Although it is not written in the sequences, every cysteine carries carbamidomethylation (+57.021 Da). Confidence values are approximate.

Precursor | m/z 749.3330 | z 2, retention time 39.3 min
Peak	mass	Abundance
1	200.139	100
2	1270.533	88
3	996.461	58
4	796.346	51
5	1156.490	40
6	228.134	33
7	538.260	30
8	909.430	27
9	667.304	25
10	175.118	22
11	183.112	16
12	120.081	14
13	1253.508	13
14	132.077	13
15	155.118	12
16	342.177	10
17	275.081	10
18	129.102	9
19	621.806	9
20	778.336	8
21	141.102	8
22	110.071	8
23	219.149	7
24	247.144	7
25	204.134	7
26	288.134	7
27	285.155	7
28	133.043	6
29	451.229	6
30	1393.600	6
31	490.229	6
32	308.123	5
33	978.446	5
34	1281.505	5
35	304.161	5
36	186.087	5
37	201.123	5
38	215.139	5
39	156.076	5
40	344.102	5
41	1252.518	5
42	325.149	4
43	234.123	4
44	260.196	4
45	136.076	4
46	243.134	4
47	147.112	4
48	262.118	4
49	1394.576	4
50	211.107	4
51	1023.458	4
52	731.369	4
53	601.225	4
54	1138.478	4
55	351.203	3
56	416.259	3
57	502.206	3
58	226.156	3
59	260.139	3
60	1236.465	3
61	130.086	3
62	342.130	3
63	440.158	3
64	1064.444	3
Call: NINCSIEESFQ[Deamidated]R (confidence 0.99)
Chemical formula: C61H96N18O24S; Calculated monoisotopic mass: 1496.6566 Da; Error: -3.4 ppm; Matched intensity: 76%; Bond coverage: 10 of 11; Protein's organism: Homo sapiens; Measured neutral mass: 1496.651 Da; Stretches of unproven order: N1-I2
Ions assigned:
120.081  F immonium
133.043  C(cam) immonium
175.118  y1
183.112  int(SI-H2O)
200.139  a2
201.123  int(SI)
211.107  b2-NH3
215.139  int(IE-CO)
228.134  b2
243.134  int(IE)
275.081  int(NC)
304.161  y2
325.149  b3-NH3
342.177  b3
451.229  y3
502.206  b4
538.260  y4
667.304  y5
778.336  y6-H2O
796.346  y6
909.430  y7
978.446  y8-H2O
996.461  y8
1138.478  y9-H2O
1156.490  y9
1252.518  y10-H2O
1253.508  y10-NH3
1270.533  y10

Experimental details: The sample was sourced from Homo sapiens. Experimental condition: clinical group: histologically normal; time: adult; material: liver; extract: basic reversed-phase peptide fractionation; method: basic reversed-phase fractionation, LTQ Orbitrap Velos; fraction: 12. Proteolysis: trypsin. Peptide fragmentation: HCD.